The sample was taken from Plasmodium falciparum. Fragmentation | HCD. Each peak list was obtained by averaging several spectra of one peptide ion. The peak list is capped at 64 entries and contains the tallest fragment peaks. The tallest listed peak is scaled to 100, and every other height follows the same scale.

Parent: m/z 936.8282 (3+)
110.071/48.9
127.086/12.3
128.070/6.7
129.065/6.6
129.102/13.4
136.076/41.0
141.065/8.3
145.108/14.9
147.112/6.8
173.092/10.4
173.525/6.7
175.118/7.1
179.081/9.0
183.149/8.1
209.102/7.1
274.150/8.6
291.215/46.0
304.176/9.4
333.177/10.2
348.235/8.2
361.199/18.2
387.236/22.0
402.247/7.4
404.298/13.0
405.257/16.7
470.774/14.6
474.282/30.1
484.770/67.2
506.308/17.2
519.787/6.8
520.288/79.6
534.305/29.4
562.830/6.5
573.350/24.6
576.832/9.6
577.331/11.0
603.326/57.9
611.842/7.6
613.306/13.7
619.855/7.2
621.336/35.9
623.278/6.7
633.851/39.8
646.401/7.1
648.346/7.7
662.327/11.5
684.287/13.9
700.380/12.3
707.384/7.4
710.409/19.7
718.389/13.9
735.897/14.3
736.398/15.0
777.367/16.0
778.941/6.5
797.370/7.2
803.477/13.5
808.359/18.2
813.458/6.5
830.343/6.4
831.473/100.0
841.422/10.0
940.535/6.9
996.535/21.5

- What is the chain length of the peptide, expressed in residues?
  24 residues.

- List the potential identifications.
  - [iTRAQ4plex]-ELFSPLHALNFGIGGDGTQHVLWR | 0.99

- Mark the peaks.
  110.071 (immonium H) | 145.108 (intact tag) | 175.118 (y1) | 209.102 (internal-HA) | 274.150 (b1) | 361.199 (y2) | 387.236 (b2) | 474.282 (y3) | 484.770 (b7^2) | 506.308 (a3) | 520.288 (b8^2) | 534.305 (b3) | 573.350 (y4) | 576.832 (b9^2) | 577.331 (b9^2 isotope) | 603.326 (b4-18) | 613.306 (y11^2) | 621.336 (b4) | 633.851 (b10^2) | 700.380 (b5-18) | 707.384 (b11^2) | 710.409 (y5) | 718.389 (b5) | 735.897 (b12^2) | 736.398 (b12^2 isotope) | 803.477 (a6) | 813.458 (b6-18) | 831.473 (b6) | 996.535 (y8)

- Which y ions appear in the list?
  y1, y2, y3, y4, y5, y8 and y11.

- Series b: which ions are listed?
  b1, b2, b3, b4, b5, b6, b7, b8, b9, b10, b11 and b12.

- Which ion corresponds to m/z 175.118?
  For m/z 175.118, the assignment is y1: the last residue (R), charge 1+.